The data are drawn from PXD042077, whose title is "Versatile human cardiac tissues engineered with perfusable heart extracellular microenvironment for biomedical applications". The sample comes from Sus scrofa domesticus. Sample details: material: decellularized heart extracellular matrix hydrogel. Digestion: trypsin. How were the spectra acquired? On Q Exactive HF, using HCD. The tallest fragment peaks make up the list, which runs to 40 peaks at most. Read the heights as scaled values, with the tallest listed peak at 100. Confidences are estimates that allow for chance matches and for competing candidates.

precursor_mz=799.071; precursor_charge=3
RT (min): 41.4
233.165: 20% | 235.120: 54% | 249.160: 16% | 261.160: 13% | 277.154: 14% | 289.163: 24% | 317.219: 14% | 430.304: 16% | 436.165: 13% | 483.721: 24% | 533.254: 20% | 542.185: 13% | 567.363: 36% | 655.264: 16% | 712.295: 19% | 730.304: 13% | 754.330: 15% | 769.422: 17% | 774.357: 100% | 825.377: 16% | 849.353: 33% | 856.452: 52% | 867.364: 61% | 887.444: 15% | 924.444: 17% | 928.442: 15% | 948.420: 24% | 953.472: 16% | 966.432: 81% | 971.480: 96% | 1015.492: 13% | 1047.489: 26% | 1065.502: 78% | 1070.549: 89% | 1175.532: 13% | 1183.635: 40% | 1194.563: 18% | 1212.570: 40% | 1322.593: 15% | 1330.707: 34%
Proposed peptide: HPGPEYADVVFLVDSSDHLGIK
Reliability: high, 99%
Modified residues: none | Matched intensity: 72% | Bonds covered: 12 of 21 | Observed mass: 2394.191 Da
Assigned peaks: 233.165 is int. FL-CO, 235.120 is b2, 261.160 is int. FL, 317.219 is y3, 430.304 is y4, 483.721 is b9(2+), 533.254 is b10(2+), 567.363 is y5, 769.422 is y7, 849.353 is b8-H2O, 856.452 is y8, 867.364 is b8, 948.420 is b9-H2O, 953.472 is y9-H2O, 966.432 is b9, 971.480 is y9, 1047.489 is b10-H2O, 1065.502 is b10, 1070.549 is y10, 1183.635 is y11, 1194.563 is b11-H2O, 1212.570 is b11, 1330.707 is y12